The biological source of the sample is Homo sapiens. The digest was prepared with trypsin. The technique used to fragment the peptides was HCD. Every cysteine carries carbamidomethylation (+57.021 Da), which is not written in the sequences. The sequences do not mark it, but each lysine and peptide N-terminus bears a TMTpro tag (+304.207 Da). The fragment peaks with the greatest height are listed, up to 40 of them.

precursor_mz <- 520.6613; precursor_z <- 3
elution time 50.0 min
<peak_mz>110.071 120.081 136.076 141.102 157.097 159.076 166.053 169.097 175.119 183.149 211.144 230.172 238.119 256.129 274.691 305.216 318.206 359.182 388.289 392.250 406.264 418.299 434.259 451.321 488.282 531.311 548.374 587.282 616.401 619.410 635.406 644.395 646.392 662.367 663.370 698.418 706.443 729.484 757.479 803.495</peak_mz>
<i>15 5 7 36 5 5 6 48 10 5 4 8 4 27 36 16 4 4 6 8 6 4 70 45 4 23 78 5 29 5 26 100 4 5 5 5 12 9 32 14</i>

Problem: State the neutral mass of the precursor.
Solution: 1558.962 Da, calculated as (m/z − 1.00728) × 3.

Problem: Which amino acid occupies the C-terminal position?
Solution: Residue: lysine (K).

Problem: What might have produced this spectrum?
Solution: EPLIPASPK (very strong)

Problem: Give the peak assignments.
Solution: 141.102: internal PA-CO; 159.076: internal AS; 169.097: internal PA; 183.149: internal PL-CO; 211.144: internal PL; 238.119: internal PAS-H2O; 256.129: internal PAS; 274.691: y2++; 305.216: whole tag; 318.206: y3++; 406.264: a1+; 434.259: b1+; 451.321: y1+; 531.311: b2+; 548.374: y2+; 616.401: a3+; 635.406: y3+; 644.395: b3+; 706.443: y4+; 729.484: a4+; 757.479: b4+; 803.495: y5+

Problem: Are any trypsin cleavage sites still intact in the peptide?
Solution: Missed sites: 0.

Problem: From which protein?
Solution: FH1/FH2 domain-containing protein 1 (FHOD1, Q9Y613), residues 517 to 525.